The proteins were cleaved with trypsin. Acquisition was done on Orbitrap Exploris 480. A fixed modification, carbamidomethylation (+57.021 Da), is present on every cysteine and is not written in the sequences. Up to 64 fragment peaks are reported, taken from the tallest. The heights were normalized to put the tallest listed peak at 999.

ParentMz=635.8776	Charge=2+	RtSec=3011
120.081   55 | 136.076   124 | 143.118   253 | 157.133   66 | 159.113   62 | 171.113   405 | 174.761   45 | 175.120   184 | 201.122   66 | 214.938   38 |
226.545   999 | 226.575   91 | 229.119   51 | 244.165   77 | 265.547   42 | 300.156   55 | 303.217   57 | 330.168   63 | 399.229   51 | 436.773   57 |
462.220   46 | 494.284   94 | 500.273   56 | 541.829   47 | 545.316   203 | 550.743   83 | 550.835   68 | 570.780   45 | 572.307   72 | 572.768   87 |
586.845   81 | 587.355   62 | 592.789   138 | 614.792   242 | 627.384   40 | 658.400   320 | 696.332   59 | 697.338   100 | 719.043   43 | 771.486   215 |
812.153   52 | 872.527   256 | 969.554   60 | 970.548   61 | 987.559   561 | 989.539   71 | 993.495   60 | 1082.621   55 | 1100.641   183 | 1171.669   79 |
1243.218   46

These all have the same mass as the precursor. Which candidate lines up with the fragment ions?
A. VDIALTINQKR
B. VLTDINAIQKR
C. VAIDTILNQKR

C
The counts of b and y ions that match are 8 for A, 3 for B and 14 for C.

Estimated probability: 99%
Ion assignments:
- y1, 175.120
- y2, 303.217
- y4, 545.316
- y5, 658.400
- y6, 771.486
- y7, 872.527
- y7++, 436.773
- y8, 987.559
- y8++, 494.284
- y9, 1100.641
- y10, 1171.669
- b2, 171.113
- b4, 399.229
- b5, 500.273
- y8-H2O, 969.554
- y8-NH3, 970.548
- y9-H2O, 1082.621
- y9-H2O++, 541.829
- a2, 143.118
- internal ID-CO, 201.122
- internal ID, 229.119
- internal AID, 300.156
- internal IDT, 330.168